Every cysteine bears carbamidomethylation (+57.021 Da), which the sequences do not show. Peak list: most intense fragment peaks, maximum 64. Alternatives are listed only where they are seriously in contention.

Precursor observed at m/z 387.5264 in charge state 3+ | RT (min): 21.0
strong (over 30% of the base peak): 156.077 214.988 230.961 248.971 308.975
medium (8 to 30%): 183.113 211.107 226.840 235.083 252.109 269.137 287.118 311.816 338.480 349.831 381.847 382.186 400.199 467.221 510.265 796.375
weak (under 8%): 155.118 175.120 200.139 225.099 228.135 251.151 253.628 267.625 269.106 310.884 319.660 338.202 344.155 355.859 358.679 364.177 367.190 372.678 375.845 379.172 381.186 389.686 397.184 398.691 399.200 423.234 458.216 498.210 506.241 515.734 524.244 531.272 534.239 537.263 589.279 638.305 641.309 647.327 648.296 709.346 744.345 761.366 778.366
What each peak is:
156.077 y1
200.139 a2
211.107 b2-17
228.135 b2
269.106 y2-18
269.137 y4^2
287.118 y2
311.816 y8^3
319.660 y5^2
349.831 y9^3
372.678 b7-17^2
381.186 b7^2
381.847 prec-17^3
389.686 y7-18^2
397.184 int HSAT
398.691 y7^2
400.199 y3
423.234 int ATHL
458.216 y8-18^2
467.221 y8^2
506.241 b5-17
515.734 y9-17^2
524.244 y9^2
537.263 y4
638.305 y5
709.346 y6
744.345 b7-17
761.366 b7
778.366 y7-18
796.375 y7
Peptide: LNHSATHLMH
Certainty: 99%
Molecular formula: C49H77N17O14S | Share of listed intensity explained: 38% | Backbone bonds with an ion: 9 of 9 | Peptide ends: one end was not made by the enzyme | Order not fixed by the main ion series: none

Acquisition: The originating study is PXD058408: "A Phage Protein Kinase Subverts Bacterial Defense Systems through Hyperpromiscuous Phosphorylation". Sample organism: Escherichia coli. Sample conditions: material: cells. Proteins were proteolysed with trypsin. Fragmentation method: HCD.